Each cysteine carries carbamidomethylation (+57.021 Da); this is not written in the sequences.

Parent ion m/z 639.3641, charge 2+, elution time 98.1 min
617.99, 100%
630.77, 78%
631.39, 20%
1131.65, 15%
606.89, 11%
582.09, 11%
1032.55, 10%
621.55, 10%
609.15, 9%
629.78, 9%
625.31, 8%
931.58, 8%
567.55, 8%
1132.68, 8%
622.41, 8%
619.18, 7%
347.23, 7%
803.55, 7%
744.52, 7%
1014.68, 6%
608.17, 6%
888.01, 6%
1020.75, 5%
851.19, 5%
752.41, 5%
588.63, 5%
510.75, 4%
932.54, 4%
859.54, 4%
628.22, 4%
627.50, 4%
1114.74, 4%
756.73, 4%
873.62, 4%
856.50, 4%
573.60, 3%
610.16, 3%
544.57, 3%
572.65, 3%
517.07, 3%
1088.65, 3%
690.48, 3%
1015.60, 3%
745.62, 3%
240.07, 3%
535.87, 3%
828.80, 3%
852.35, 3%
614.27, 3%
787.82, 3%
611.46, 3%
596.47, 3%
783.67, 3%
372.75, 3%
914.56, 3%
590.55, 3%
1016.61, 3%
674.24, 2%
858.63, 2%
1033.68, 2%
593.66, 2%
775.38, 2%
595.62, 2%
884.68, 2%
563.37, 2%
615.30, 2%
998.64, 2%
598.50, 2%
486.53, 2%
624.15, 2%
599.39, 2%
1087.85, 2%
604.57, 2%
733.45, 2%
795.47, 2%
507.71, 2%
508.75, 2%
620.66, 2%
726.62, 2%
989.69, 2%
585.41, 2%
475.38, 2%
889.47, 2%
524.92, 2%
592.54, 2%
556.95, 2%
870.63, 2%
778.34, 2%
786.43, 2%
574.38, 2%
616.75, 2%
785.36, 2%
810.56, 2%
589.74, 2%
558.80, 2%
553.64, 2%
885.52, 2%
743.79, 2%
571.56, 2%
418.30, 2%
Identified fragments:
347.23 → y3
475.38 → y4
744.52 → y6
873.62 → y7
567.55 → y9^2+
690.48 → b5
803.55 → b6
931.58 → b7
1032.55 → b8
1131.65 → b9
856.50 → y7-NH3
914.56 → b7-NH3
630.77 → p-H2O^2+
745.62 → y6 13C
932.54 → b7 13C
1033.68 → b8 13C
1132.68 → b9 13C
Proposed peptide: [Carbamyl]-TLFERLQTVK, probable, 90%
Monoisotopic mass: 1276.7139 Da; Explained intensity: 31%; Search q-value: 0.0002; From protein: UPF0637 protein YktB (yktB, Q45498); Species: Bacillus subtilis; Precursor neutral mass: 1276.714 Da; Order not shown by the fragments: L2-F3

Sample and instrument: Organism: Bacillus subtilis subsp. subtilis str. 168. Sample details: strain: 168 trp+; material: cells; extract: Lys-C digest; method: LTQ Orbitrap Elite, CID. The technique used to fragment the peptides was CID. Fragment m/z values are accurate only to about 0.5.